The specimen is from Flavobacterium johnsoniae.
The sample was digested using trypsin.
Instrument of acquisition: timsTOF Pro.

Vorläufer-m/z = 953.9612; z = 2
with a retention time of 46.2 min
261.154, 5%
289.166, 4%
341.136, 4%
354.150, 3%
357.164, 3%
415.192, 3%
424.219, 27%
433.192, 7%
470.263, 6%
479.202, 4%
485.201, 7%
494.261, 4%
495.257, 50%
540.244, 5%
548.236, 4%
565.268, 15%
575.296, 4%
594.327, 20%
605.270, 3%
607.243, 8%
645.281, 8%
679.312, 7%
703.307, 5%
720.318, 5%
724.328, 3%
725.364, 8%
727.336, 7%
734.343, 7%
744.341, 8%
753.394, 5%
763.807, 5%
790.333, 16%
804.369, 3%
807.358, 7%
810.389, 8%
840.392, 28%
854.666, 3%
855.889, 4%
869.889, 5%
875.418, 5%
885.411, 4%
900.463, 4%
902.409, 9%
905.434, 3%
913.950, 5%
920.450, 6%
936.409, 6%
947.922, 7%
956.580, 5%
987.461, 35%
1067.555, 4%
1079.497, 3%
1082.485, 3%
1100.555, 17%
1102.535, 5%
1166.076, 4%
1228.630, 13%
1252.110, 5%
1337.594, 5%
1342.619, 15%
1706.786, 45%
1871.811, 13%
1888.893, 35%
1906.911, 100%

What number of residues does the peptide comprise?
16 amino acid residues.

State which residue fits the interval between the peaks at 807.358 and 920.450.
The interval measures 113.092 and matches leucine or isoleucine (L/I), residue mass 113.084.

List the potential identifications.
SLSYNNQIFDMVAYNK - near certain

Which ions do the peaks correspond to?
* 1906.911 = precursor
* 495.257 = y4
* 1706.786 = y14
* 987.461 = y8
* 840.392 = y7
* 424.219 = y3
* 594.327 = y5
* 1100.555 = y9
* 790.333 = b7-NH3
* 565.268 = b5
* 725.364 = y6
* 810.389 = y13²⁺
* 679.312 = b6
* 807.358 = b7
* 920.450 = b8
* 261.154 = y2
* 548.236 = b5-NH3

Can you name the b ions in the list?
b5, b6, b7 and b8.

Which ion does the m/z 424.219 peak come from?
What appears at m/z 424.219 is y3, namely the last 3 residues (YNK), charge 1+.

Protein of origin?
RagB/SusD domain protein (Fjoh_3801, A5FDB1), residues 237 to 252.

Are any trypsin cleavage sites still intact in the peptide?
None were missed.